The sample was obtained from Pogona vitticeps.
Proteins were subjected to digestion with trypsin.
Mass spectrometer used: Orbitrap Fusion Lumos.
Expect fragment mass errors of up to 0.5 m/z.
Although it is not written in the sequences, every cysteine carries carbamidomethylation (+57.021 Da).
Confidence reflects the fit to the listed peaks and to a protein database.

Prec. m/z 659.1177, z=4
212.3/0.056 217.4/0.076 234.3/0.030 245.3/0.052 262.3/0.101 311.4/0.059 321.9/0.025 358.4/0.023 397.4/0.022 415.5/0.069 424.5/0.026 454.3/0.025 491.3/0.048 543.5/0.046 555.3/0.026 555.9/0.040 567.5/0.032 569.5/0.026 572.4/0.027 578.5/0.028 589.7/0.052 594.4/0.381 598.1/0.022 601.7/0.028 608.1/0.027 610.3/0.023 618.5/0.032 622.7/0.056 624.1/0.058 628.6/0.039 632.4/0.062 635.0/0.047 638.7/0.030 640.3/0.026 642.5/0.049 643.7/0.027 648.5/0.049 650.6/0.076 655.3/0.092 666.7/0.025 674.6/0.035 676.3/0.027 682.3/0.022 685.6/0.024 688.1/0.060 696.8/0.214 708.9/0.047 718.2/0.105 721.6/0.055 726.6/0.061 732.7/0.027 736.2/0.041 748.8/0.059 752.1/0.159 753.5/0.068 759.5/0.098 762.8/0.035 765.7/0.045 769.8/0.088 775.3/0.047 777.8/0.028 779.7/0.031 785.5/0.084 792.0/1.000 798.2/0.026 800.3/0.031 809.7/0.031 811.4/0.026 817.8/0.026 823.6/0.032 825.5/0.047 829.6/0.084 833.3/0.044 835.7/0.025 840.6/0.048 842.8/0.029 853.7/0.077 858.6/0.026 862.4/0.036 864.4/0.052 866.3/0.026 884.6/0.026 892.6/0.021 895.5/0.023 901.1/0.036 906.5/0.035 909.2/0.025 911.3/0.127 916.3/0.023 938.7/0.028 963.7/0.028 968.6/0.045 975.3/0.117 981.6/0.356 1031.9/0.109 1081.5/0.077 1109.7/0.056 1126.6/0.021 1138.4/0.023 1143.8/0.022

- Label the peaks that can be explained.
  - 234.3: a2
- 262.3: b2
- 358.4: y4
- 415.5: y5
- 543.5: y6
- 572.4: b5
- 642.5: y7
- 643.7: y7 iso1
- 718.2: y14 2+
- 759.5: y22 3+
- 829.6: y24 3+
- 911.3: y18 2+
- 975.3: y19 2+
- 981.6: y10
- 1031.9: y20 2+

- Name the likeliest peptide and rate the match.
    FNPNVLKDSALSTHKPIEVKGPGGK, 0.99

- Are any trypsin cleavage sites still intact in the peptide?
  Cleavage did not occur after K7 and K20; the total is 2.

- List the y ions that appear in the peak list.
  y4, y5, y6, y7, y10, y14, y18, y19, y20, y22 and y24.

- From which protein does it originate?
  LIM domain-binding protein 3 isoform X5 (LDB3, A0A6J0UQT4), residues 122 to 146.

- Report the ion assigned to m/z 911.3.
  The identity of the m/z 911.3 peak is y18 2+: the last 18 residues (DSALSTHKPIEVKGPGGK), charge 2+.